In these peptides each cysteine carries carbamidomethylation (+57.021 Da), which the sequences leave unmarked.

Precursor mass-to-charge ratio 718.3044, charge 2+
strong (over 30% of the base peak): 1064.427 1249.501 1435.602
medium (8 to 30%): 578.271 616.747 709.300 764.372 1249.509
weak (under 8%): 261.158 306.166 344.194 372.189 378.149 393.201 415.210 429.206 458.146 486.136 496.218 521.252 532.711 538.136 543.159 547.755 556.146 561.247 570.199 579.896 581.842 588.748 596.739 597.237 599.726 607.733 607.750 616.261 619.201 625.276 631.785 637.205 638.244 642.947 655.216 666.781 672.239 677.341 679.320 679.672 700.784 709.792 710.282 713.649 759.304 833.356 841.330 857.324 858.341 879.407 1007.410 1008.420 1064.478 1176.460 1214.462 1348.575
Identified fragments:
521.252: y4
578.271: y5 +G
677.341: y6 +V
764.372: y7 +S
1007.410: y8 +Y[+79.9663]
1064.427: y9 +G
532.711: y9++
596.739: y10++ +Q
1249.501: y11 +G
1348.575: y12 +V
372.189: b4
429.206: b5 +G
672.239: b6 +Y[+79.9663]
858.341: b8 +SV
561.247: y5-NH3
616.261: y11-H2O++
616.747: y11-NH3++
655.216: b6-NH3
344.194: a4
709.300: prec-H2O++
709.792: prec-NH3++
1435.602: prec
486.136: int GQGY[+79.9663]
Interpretation: SVGQGY[+79.9663]SVGQSMR
Assignment confidence: 99%
Mods: phosphorylation on Y6
Calculated monoisotopic mass: 1434.5963 Da
Matched intensity: 77%
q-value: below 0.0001
Protein: Activity-dependent neuroprotector homeobox protein (ADNP, Q9H2P0)
Location: 336-348
Protein's organism: Homo sapiens
Measured neutral mass: 1434.594 Da
Stretches of unproven order: Q10-R13

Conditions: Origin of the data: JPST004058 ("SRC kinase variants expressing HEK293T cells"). Species: Homo sapiens. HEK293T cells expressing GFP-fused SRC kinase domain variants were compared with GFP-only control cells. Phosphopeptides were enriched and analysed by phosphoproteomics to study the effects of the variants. The sample: strain: HEK293T; material: cell lysate; extract: TiO2 phosphopeptide enrichment. Digestion was done with trypsin.